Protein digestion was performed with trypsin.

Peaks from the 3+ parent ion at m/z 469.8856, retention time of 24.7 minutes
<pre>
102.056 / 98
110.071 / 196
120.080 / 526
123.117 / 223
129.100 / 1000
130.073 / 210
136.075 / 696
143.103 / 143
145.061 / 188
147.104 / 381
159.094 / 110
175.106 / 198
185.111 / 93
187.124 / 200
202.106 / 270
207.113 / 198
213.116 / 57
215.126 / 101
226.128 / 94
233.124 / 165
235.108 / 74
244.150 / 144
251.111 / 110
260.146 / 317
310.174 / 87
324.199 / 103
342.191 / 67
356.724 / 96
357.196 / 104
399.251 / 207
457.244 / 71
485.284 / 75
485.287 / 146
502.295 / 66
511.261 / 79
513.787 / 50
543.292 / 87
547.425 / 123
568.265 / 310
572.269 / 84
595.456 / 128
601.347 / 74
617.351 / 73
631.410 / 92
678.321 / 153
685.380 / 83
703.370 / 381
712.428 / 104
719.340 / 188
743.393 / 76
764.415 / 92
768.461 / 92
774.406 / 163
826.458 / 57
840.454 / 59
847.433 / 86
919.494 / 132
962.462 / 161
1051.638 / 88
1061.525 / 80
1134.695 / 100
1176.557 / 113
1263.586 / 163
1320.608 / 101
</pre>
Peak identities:
| m/z | ion |
|---|---|
| 310.17 | y2+ |
| 457.24 | y3+ |
| 572.27 | y4+ |
| 719.34 | y5+ |
| 847.43 | y6+ |
| 962.46 | y7+ |
| 1061.53 | y8+ |
| 1176.56 | y9+ |
| 1263.59 | y10+ |
| 1320.61 | y11+ |
| 145.06 | b2+ |
| 120.08 | immonium F |
| 136.08 | immonium Y |
Assignment: SGSDVDKFDFYK
Certainty: confident
Lower-ranked matches: none
Mods: none | Formula: C64H90N14O22 | Theoretical neutral mass: 1406.6354 Da | Matched intensity: 24% | Cleavages seen: 10 of 11 | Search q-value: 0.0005